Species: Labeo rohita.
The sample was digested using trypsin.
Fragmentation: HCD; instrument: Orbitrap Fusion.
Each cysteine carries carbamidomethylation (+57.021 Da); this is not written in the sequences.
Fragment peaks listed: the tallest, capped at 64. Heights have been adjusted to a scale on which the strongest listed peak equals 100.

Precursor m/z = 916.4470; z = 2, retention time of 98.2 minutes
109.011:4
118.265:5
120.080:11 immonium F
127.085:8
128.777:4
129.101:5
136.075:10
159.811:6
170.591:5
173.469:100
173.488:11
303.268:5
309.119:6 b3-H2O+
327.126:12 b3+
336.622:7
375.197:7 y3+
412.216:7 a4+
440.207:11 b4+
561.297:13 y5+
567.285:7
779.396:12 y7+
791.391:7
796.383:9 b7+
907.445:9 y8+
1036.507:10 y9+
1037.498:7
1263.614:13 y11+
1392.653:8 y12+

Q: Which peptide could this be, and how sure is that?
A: (pyro)-QTNLENLEQAFSVAER
Confidence in the match: 0.99

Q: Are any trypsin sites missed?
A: It has none.